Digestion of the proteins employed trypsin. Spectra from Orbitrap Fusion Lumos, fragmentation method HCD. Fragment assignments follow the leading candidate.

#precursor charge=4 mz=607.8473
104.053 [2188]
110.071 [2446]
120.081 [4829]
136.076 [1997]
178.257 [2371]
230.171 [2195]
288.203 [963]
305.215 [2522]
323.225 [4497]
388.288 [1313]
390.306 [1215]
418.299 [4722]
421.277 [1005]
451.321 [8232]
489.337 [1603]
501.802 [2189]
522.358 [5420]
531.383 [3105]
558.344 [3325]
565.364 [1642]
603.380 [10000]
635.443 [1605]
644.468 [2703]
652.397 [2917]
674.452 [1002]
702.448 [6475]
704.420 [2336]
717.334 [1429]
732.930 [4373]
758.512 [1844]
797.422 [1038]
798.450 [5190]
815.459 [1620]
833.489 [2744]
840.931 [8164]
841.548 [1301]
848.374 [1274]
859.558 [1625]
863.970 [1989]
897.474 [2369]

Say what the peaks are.
451.321 y1 +K[TMTpro], 522.358 y2 +A, 635.443 y3 +L, 704.420 y9++, 732.930 y10++ +G, 798.450 y11++ +M, 863.970 y12++ +M, 418.299 b1 +[TMTpro]-L, 489.337 b2 +A, 603.380 b3 +N, 702.448 b4 +V, 833.489 b5 +M, 840.931 b12++, 897.474 b13++ +L, 390.306 a1, 674.452 a4, 104.053 imm M, 136.076 imm Y, 305.215 whole tag

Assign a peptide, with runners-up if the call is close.
[TMTpro]-LANVMMGPYRQDLLAK[TMTpro]
Assignment confidence: 99%
Alternatives: nothing close

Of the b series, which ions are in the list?
b1, b2, b3, b4, b5, b12 and b13.